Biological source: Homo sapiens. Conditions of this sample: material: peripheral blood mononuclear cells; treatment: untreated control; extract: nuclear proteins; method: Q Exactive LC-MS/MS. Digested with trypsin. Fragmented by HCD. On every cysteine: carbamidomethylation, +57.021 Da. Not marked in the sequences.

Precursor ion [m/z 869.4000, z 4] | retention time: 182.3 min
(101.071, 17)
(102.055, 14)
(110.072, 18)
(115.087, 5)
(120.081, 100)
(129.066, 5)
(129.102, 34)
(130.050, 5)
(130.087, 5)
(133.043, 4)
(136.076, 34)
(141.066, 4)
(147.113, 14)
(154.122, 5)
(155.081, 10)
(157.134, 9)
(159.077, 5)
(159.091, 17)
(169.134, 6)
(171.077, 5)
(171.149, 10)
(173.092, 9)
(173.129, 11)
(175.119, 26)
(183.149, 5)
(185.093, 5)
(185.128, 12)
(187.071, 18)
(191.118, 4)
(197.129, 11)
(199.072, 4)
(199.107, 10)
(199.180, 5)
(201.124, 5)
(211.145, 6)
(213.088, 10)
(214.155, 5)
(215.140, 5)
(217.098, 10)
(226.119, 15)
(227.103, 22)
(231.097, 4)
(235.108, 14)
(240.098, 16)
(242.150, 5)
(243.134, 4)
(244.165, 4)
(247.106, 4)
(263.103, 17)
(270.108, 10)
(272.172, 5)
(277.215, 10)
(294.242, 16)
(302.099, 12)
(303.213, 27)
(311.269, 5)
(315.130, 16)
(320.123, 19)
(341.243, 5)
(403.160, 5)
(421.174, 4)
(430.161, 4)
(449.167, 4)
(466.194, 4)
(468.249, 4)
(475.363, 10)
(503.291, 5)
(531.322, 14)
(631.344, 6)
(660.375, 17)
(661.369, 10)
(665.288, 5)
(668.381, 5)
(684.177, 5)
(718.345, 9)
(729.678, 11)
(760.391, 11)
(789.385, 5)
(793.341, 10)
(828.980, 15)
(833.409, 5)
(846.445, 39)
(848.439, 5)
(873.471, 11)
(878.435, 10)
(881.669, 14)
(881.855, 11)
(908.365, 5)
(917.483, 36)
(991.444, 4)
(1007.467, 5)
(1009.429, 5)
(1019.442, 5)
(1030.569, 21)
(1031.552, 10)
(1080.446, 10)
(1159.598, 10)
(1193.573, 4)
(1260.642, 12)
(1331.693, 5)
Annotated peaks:
147.113  y1
303.213  y2
531.322  y4
660.375  y5
846.445  y6
917.483  y7
1030.569  y8
1159.598  y9
1260.642  y10
1331.693  y11
729.678  y18^3
833.409  y21^3
263.103  b2
320.123  b3
449.167  b4
129.102  y1-H2O
130.087  y1-NH3
235.108  a2
421.174  a4
302.099  DGE internal
315.130  GEQ internal
665.288  PVDHTD internal
101.071  imm(Q)
102.055  imm(E)
110.072  imm(H)
120.081  imm(F)
159.091  imm(W)
Ranked matches:
1) FDGEQLATDPVDHTDQ[+0.9840]PEFATELAWEIDRK, 35%
2) FDGEQLATDPVDHTDQPEFATELAWEIDRK with an M+1 precursor, 30%
3) FDGEQ[+0.9840]LATDPVDHTDQPEFATELAWEIDRK, 25%
Source protein: Centrosomal protein of 120 kDa (CEP120, Q8N960); Protein positions: 34-63; Organism: Homo sapiens; Observed mass: 3473.571 Da